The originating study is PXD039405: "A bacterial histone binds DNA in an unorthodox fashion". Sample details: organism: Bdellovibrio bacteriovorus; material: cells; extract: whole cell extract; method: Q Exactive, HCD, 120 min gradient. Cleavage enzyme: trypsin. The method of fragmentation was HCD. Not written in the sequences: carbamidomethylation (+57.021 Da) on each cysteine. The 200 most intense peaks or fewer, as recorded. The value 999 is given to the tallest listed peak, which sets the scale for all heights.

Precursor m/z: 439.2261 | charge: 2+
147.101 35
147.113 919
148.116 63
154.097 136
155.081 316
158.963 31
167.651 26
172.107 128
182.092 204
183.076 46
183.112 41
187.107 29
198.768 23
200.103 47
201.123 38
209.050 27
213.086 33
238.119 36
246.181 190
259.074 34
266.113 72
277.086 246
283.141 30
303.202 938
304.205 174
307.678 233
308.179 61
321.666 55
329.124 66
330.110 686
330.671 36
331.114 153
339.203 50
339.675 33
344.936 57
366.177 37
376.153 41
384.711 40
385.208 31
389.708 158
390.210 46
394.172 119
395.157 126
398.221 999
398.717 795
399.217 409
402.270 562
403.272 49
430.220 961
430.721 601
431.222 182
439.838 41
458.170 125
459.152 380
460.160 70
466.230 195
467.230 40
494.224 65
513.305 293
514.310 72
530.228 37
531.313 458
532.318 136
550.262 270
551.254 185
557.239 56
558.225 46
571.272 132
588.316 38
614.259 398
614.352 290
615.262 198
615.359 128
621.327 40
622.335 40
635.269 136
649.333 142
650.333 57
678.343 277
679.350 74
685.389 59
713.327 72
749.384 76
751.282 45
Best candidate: QAM(ox)EVGVK
Confidence: 99%
Modified residues: oxidation on M3
Explained intensity: 66%
Cleavages seen: 7 of 7
Species: Bdellovibrio bacteriovorus
Stretches of unproven order: none
Assignments:
| m/z | ion |
|---|---|
| 430.22 | precursor-H2O^2 |
| 303.20 | y3 |
| 147.11 | y1 |
| 330.11 | b3-NH3 |
| 430.72 | precursor-H2O^2 isotope |
| 402.27 | y4 |
| 531.31 | y5 |
| 614.26 | b6-H2O |
| 459.15 | b4-NH3 |
| 513.31 | y5-H2O |
| 614.35 | y6-CH4SO |
| 678.34 | y6 |
| 277.09 | M(ox)E internal |
| 307.68 | y6-CH4SO^2 |
| 182.09 | b2-H2O |
| 615.26 | b6-H2O isotope |
| 246.18 | y2 |
| 431.22 | precursor-H2O^2 2nd isotope |
| 304.21 | y3 isotope |
| 331.11 | b3-NH3 isotope |
| 532.32 | y5 isotope |
| 172.11 | a2 |
| 615.36 | y6-CH4SO isotope |
| 458.17 | b4-H2O |
| 749.38 | y7 |
| 679.35 | y6 isotope |
| 514.31 | y5-H2O isotope |
| 713.33 | b7-H2O |
| 460.16 | b4-NH3 isotope |
| 329.12 | b3-H2O |
| 148.12 | y1 isotope |
| 308.18 | y6-CH4SO^2 isotope |
| 685.39 | y7-CH4SO |
| 557.24 | b5-H2O |
| 403.27 | y4 isotope |
| 200.10 | b2 |
| 183.08 | b2-NH3 |
| 558.23 | b5-NH3 |
| 376.15 | M(ox)EV internal |
| 330.67 | y6-H2O^2 |
| 259.07 | M(ox)E-H2O internal |
| 339.68 | y6^2 |
| 385.21 | EVGV internal |
| 283.14 | b3-CH4SO |